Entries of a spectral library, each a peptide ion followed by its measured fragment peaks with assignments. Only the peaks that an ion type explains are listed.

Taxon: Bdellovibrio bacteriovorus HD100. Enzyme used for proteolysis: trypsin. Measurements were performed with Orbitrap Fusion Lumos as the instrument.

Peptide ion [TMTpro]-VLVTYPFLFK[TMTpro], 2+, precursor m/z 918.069
{404.282, 100} "b1",
{598.384, 35} "y2",
{616.433, 25} "b3",
{717.480, 31} "b4",
{880.546, 43} "b5",
{955.592, 69} "y5",
{1219.704, 26} "y7"
ID confidence: 0.99

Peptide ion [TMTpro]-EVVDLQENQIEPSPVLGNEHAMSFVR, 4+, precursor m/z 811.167
{169.133, 8} "internal PV-CO",
{175.119, 6} "y1",
{197.128, 11} "internal PV",
{242.149, 6} "internal LQ",
{243.108, 11} "internal NQ",
{258.107, 5} "internal QE",
{310.212, 7} "internal PVL",
{354.140, 8} "internal QEN-H2O",
{372.150, 9} "internal QEN",
{381.212, 11} "internal PSPV",
{434.257, 15} "b1",
{508.286, 9} "y4",
{533.324, 37} "b2",
{574.269, 6} "y10++",
{630.809, 14} "y11++",
{632.393, 38} "b3",
{639.327, 10} "y5",
{710.360, 14} "y6",
{728.872, 40} "y13++",
{729.371, 54} "y13++ M+1",
{747.419, 100} "b4",
{772.387, 10} "y14++",
{820.912, 20} "y15++",
{821.413, 27} "y15++ M+1",
{847.421, 14} "y7",
{860.503, 34} "b5",
{876.428, 11} "y16-H2O++",
{876.927, 21} "y16-NH3++",
{976.469, 7} "y8",
{988.562, 19} "b6",
{1090.503, 5} "y9",
{1091.510, 6} "y9 M+1",
{1117.608, 6} "b7",
{1118.612, 6} "b7 M+1",
{1147.527, 42} "y10",
{1260.613, 19} "y11",
{1261.617, 20} "y11 M+1",
{1456.738, 10} "y13",
{1457.730, 11} "y13 M+1",
{1640.824, 9} "y15"
ID confidence: 0.99

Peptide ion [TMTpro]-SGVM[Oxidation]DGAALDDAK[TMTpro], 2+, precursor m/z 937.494
{305.214, 6} "intact tag",
{364.250, 3} "a1",
{392.246, 9} "b1",
{449.268, 4} "b2",
{451.319, 15} "y1",
{520.342, 17} "a3",
{522.356, 27} "y2",
{548.335, 11} "b3",
{631.374, 4} "b4-CH4SO",
{637.382, 16} "y3",
{695.371, 4} "b4",
{746.399, 16} "b5-CH4SO",
{752.410, 9} "y4",
{803.417, 2} "b6-CH4SO",
{810.399, 13} "b5",
{865.490, 8} "y5",
{867.421, 3} "b6",
{874.460, 6} "b7-CH4SO",
{905.495, 100} "prec-CH4SO++",
{928.484, 4} "prec-H2O++",
{945.497, 6} "b8-CH4SO",
{1007.569, 2} "y7",
{1009.487, 4} "b8",
{1058.578, 4} "b9-CH4SO",
{1064.588, 22} "y8",
{1122.575, 4} "b9",
{1173.605, 8} "b10-CH4SO",
{1179.613, 5} "y9",
{1237.605, 2} "b10",
{1262.656, 5} "y10-CH4SO",
{1288.628, 11} "b11-CH4SO",
{1352.630, 5} "b11",
{1359.668, 3} "b12-CH4SO",
{1418.737, 4} "y12-CH4SO",
{1423.662, 3} "b12"
ID confidence: 0.99

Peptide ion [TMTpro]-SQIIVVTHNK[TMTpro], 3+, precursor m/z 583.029
{110.071, 45} "H immonium",
{239.113, 9} "internal TH",
{305.214, 24} "intact tag",
{351.714, 28} "y3++",
{392.246, 8} "b1",
{402.237, 12} "y4++",
{451.320, 63} "y1",
{520.305, 50} "b2",
{565.362, 70} "y2",
{605.395, 9} "a3",
{633.388, 100} "b3",
{702.422, 37} "y3",
{746.472, 70} "b4",
{803.467, 30} "y4",
{845.541, 45} "b5",
{902.539, 17} "y5",
{944.609, 15} "b6",
{1001.613, 11} "y6",
{1027.641, 8} "b7-H2O",
{1045.659, 11} "b7"
ID confidence: 0.99

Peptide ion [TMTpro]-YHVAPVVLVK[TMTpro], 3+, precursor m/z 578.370
{296.196, 29} "internal PVV",
{303.171, 87} "b2++",
{305.214, 25} "intact tag",
{352.706, 42} "b3++",
{388.224, 82} "b4++",
{409.280, 10} "internal PVVL",
{436.751, 16} "b5++",
{440.283, 11} "a1",
{451.319, 94} "y1",
{468.277, 52} "b1",
{486.284, 34} "b6++",
{535.819, 12} "b7++",
{550.387, 82} "y2",
{605.336, 100} "b2",
{663.471, 60} "y3",
{676.410, 16} "a3",
{704.404, 45} "b3",
{762.540, 34} "y4",
{775.441, 70} "b4"
ID confidence: 0.99